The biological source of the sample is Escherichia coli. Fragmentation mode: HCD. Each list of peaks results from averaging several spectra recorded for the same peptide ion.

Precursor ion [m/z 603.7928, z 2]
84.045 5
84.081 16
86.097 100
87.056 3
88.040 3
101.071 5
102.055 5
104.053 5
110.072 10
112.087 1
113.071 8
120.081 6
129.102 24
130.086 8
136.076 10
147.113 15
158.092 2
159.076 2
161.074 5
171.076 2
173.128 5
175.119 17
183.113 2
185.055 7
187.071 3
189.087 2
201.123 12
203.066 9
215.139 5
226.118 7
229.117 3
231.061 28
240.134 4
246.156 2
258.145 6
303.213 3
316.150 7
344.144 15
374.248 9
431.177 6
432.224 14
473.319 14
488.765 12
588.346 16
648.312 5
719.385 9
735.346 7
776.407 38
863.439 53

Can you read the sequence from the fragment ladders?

Precursor record: m/z 603.7928 | charge 2+ | neutral mass 1205.571 Da.

For the y series, read from the C-terminus and start from water plus a proton (19.018):
y1 147.113: +128.095 = K
y2 303.213: +156.100 = R
y3 374.248: +71.035 = A
y4 473.319: +99.071 = V
y5 588.346: +115.027 = D
y6 719.385: +131.039 = M
y7 776.407: +57.022 = G
y8 863.439: +87.032 = S
Delta mass, final y ion to intact peptide (MH+): 343.14 = a gap, left open

For the b series, read from the N-terminus and start from a proton (1.007):
b2 231.061: +230.054 = a gap consistent with D + D
b3 344.144: +113.083 = L/I
b4 431.177: +87.033 = S

So far the sequence reads [gap 230.054]LSGMDVARK, with masses in place of the unread parts. L = Leu or Ile.

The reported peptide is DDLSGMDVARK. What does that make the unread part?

DD accounts for the 230.054 gap (calc. 230.054).
The peptide's calculated mass is 1205.571 Da.

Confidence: 0.99
Peaks accounted for: 147.113 [y1]; 303.213 [y2]; 374.248 [y3]; 473.319 [y4]; 588.346 [y5]; 719.385 [y6]; 776.407 [y7]; 863.439 [y8]; 432.224 [y8 2+]; 488.765 [y9 2+]; 231.061 [b2]; 344.144 [b3]; 431.177 [b4]; 129.102 [y1-H2O]; 130.086 [y1-NH3]; 88.040 [a1]; 203.066 [a2]; 316.150 [a3]; 173.128 [internal LS-CO]; 183.113 [internal LS-H2O]; 201.123 [internal LS]; 229.117 [internal DL]; 240.134 [internal LSG-H2O]; 258.145 [internal LSG]; 84.081 [Imm-K-NH3]; 86.097 [Imm-L/I]; 104.053 [Imm-M]; 112.087 [Imm-R-NH3]